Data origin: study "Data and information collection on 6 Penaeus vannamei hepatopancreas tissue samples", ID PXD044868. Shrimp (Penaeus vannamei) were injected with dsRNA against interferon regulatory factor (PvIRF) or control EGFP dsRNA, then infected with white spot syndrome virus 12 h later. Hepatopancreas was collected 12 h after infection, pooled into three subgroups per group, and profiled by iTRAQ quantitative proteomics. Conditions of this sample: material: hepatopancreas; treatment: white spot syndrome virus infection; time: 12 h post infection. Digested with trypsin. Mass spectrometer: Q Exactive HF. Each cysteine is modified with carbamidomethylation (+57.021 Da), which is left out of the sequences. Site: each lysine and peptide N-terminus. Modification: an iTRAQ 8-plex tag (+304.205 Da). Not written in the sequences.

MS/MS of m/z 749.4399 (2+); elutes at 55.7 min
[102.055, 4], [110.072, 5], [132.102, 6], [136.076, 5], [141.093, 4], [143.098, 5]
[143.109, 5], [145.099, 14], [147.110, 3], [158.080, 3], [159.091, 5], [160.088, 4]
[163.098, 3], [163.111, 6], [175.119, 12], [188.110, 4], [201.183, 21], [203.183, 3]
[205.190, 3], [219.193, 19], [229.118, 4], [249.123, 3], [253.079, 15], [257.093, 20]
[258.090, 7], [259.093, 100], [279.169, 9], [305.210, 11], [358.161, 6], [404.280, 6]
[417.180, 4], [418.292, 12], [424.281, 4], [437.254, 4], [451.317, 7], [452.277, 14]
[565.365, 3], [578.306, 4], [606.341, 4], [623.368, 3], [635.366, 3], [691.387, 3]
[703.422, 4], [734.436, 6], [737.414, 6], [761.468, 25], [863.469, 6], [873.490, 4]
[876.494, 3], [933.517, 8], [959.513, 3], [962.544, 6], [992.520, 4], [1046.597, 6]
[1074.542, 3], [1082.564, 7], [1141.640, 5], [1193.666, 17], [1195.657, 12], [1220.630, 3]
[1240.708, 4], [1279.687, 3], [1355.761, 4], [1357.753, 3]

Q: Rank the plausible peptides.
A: FLGDFLINVR
Estimated probability: 0.99
Other possibilities: none found

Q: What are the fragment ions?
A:
175.119,y1 +R
761.468,y6
876.494,y7 +D
933.517,y8 +G
1046.597,y9 +L
452.277,b1 +F
565.365,b2 +L
737.414,b4 +GD